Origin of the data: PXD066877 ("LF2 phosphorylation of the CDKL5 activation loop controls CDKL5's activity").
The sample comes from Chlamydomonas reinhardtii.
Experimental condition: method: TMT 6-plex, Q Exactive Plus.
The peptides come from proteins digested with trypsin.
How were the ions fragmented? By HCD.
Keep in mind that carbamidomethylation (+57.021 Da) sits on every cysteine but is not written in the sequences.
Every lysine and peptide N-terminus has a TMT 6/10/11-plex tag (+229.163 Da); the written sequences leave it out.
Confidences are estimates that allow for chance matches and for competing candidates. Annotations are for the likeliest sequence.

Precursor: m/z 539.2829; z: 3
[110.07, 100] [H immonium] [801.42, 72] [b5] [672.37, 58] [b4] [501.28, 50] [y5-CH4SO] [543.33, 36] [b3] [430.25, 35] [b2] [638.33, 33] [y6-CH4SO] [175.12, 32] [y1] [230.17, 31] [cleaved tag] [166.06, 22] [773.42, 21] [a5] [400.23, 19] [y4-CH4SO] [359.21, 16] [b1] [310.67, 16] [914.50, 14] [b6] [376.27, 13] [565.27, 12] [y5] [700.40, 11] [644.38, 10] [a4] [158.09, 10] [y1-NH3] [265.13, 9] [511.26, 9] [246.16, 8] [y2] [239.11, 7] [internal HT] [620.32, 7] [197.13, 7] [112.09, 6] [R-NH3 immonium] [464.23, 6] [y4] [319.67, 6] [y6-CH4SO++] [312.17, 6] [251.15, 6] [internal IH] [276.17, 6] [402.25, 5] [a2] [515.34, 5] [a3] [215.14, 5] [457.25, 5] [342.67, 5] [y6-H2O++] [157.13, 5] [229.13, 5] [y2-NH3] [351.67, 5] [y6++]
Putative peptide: EALEEIHTAM[+15.9949]AR (prob. 99%)
Error: +1.9 ppm | Matched intensity: 84% | Backbone bonds with an ion: 10 of 11 | Protein: EF-hand domain-containing protein (CHLRE_02g141700v5, A0A2K3E450) | Organism: Chlamydomonas reinhardtii | Order taken from the database: A9-M10